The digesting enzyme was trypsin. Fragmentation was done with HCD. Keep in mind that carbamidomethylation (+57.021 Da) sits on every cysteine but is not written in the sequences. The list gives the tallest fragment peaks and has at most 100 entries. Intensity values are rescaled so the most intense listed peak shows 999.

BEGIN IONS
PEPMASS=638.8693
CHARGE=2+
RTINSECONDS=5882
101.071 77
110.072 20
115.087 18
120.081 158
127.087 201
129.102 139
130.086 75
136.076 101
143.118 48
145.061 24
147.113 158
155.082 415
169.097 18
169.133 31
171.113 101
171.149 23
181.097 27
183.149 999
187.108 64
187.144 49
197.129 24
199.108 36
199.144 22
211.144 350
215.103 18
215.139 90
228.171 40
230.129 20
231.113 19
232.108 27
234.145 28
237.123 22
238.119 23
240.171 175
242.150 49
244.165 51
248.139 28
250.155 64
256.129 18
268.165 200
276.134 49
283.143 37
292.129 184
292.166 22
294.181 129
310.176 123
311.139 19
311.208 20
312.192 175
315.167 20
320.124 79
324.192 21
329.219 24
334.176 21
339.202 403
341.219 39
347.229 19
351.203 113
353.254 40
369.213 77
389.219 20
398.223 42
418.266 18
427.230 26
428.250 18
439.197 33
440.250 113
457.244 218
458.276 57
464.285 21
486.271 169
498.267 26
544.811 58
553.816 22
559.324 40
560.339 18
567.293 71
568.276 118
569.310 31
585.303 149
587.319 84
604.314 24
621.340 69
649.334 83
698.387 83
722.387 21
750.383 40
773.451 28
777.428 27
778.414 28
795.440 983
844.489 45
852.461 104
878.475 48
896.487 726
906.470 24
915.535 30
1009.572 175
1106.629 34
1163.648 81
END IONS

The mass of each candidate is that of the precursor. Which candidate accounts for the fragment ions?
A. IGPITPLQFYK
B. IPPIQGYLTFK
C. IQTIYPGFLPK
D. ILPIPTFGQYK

A.

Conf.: 0.99
Identified fragments: 147.113 is y1; 310.176 is y2; 457.244 is y3; 585.303 is y4; 698.387 is y5; 795.440 is y6; 398.223 is y6++; 896.487 is y7; 1009.572 is y8; 1106.629 is y9; 553.816 is y9++; 1163.648 is y10; 171.113 is b2; 268.165 is b3; 129.102 is y1-H2O; 130.086 is y1-NH3; 292.166 is y2-H2O; 567.293 is y4-H2O; 568.276 is y4-NH3; 778.414 is y6-NH3; 878.475 is y7-H2O; 544.811 is y9-H2O++; 250.155 is b3-H2O; 464.285 is b5-H2O; 143.118 is a2; 240.171 is a3; 127.087 is int GP-CO; 155.082 is int GP; 181.097 is int TP-H2O; 183.149 is int PI-CO; 187.144 is int IT-CO; 197.129 is int IT-H2O; 199.108 is int TP; 211.144 is int PI; 215.139 is int IT; 242.150 is int LQ; 248.139 is int QF-CO; 276.134 is int QF; 283.143 is int FY-CO; 294.181 is int PIT-H2O; 311.139 is int FY; 312.192 is int PIT; 339.202 is int PLQ; 369.213 is int GPIT; 389.219 is int LQF; 439.197 is int QFY; 440.250 is int TPLQ; 486.271 is int PLQF; 649.334 is int PLQFY; 101.071 is immonium Q; 120.081 is immonium F; 136.076 is immonium Y